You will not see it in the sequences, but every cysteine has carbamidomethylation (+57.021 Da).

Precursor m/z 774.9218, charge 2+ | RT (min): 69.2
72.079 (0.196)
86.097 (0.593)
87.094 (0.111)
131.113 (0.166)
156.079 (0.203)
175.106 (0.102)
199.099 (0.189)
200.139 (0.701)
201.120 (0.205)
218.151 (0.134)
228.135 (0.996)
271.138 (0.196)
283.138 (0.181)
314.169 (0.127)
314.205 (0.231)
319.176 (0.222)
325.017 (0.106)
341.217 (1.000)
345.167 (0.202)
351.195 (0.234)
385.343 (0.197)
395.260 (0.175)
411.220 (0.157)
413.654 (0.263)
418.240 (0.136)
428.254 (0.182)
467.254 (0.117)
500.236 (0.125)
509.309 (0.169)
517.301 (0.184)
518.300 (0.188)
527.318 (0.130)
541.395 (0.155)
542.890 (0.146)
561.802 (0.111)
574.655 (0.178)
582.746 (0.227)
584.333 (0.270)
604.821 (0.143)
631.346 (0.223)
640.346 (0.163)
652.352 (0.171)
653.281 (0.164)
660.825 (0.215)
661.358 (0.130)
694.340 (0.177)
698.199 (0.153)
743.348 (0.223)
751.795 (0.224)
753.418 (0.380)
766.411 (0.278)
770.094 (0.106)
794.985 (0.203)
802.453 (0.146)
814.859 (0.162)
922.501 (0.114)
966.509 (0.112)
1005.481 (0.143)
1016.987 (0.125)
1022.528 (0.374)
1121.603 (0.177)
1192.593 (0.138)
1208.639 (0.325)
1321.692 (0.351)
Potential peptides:
#1 NLLSVGYK[Carbamyl]NVVGSR 0.85
#2 another sequence or form 0.15
Modifications: carbamylation on K8; Formula: C67H113N21O21; Monoisotopic mass: 1547.8420 Da; Mass error: -8.4 ppm; Intensity explained: 50%; Bond coverage: 10 of 13; Source protein: 14-3-3-like protein D (L484_004812, W9RKB8); Neutral mass: 1547.829 Da
Peaks accounted for: b3 at 341.22 | b2 at 228.14 | a2 at 200.14 | immonium L/I at 86.10 | y9 at 1022.53 | y11 at 1208.64 | parent-NH3^2 at 766.41 | b6 at 584.33 | internal LLS at 314.21 | y6 at 631.35 | y3 at 319.18 | immonium V at 72.08 | y5 at 517.30 | b4 at 428.25 | y10 at 1121.60 | y12-H2O^2 at 652.35 | b5-H2O at 509.31 | b4-NH3 at 411.22 | y7 at 802.45 | y11^2 at 604.82 | y4 at 418.24 | y12^2 at 661.36 | b5 at 527.32

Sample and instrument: The sample was obtained from Morus alba. Conditions of this sample: material: suspension culture cells; extract: total protein, phenol extraction, tryptic digest. Protease for the digest: trypsin. Acquisition details: instrument 6550 iFunnel Q-TOF LC/MS, fragmentation CID.